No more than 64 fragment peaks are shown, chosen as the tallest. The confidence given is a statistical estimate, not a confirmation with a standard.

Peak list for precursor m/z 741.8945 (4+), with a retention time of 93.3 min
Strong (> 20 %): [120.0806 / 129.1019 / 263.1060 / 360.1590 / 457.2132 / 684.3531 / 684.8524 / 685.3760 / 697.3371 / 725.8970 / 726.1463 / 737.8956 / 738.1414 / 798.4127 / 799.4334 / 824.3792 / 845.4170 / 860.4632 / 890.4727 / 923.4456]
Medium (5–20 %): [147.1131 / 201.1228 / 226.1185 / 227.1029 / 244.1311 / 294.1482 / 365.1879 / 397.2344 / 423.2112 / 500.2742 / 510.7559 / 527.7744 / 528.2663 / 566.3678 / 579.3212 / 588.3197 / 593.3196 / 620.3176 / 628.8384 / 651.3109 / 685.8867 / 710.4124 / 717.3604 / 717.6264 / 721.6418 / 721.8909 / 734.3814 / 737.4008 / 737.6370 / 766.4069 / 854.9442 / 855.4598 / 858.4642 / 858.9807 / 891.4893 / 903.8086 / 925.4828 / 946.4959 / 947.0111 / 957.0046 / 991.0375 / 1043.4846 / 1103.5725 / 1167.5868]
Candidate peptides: {"KQDKPIM[+15.9949]QSIALLDSLDKNINAFAM[+15.9949]K": "high"}
Chemical formula: C129H218N34O41S2 | Error: +1.0 ppm | Matched intensity: 46% | Precursor neutral mass: 2963.549 Da
Labelled peaks: b(2)-H2O^2+ = 120.0806, y(1)-H2O = 129.1019, y(1) = 147.1131, y(2) = 294.1482, y(3) = 365.1879, b(4) = 500.2742, b(9)-H2O^2+ = 527.7744, b(9)-NH3^2+ = 528.2663, b(5)-H2O = 579.3212, b(10)^2+ = 593.3196, b(11)-NH3^2+ = 620.3176, b(11)^2+ = 628.8384, y(12)^2+ = 684.3531, y(12)^2+ isotope = 684.8524, b(12)^2+ = 685.3760, y(6) = 697.3371, b(6) = 710.4124, precursor-CH4SO^4+ = 725.8970, precursor-CH4SO^4+ isotope = 726.1463, precursor-H2O^4+ = 737.4008, precursor-NH3^4+ = 737.6370, y(14)-CH4SO^2+ = 766.4069, y(14)^2+ = 798.4127, b(14)^2+ = 799.4334, y(15)^2+ = 854.9442, y(16)-CH4SO^2+ = 858.4642, y(8)-CH4SO = 860.4632, y(16)^2+ = 890.4727, y(17)^2+ = 947.0111, b(17)^2+ = 957.0046, y(10) = 1167.5868
Likely also present: FGFQMNVVPPPPQAEQPPPM[+15.9949] (3+, m/z 742.03): y(2) = 263.1060, y(3) = 360.1590, y(4) = 457.2132, b(7) = 824.3792, b(8) = 923.4456

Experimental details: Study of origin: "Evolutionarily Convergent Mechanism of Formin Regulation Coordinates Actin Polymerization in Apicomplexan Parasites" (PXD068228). The biological source of the sample is Toxoplasma gondii ME49. Sample conditions: strain: ME49; extract: in-gel tryptic digest. Enzymatic digestion was performed using trypsin. The measurements were made on Orbitrap Eclipse.